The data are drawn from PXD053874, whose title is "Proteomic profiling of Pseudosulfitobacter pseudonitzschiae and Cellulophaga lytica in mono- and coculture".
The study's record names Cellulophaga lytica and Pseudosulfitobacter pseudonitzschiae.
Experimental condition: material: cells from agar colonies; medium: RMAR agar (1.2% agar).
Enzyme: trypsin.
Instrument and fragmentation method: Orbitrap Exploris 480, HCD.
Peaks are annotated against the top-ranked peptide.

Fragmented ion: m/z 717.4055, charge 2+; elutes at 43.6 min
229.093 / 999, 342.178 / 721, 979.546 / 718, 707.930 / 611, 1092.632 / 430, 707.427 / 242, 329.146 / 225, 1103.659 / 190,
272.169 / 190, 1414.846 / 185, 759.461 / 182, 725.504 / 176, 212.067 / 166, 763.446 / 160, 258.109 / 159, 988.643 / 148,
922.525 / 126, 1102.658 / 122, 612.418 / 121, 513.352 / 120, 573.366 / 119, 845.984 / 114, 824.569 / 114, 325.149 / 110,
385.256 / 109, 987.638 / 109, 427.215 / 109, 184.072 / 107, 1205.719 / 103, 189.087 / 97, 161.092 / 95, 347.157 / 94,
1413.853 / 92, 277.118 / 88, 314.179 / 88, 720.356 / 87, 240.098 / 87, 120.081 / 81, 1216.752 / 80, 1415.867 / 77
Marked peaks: 573.37 y5, 759.46 y7, 922.53 y8, 979.55 y9, 1092.63 y10, 1205.72 y11, 229.09 b2, 342.18 b3, 212.07 b2-NH3, 325.15 b3-NH3, 314.18 a3
Best hit: NNLLGYSVAEILK (very high)
Modified residues: none | Formula: C65H108N16O20 | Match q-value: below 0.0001 | From protein: Arginine--tRNA ligase (argS, F0RF25) | Location: 134-146 | Taxon: Cellulophaga lytica
Probably co-isolated: STSALFEPTLDYVIVKIPR/3 at m/z 717.07, with 189.09 b2, 347.16 b4, 385.26 y3, 513.35 y4, 612.42 y5, 725.50 y6, 824.57 y7, 987.64 y8, 1102.66 y9, 1413.85 y12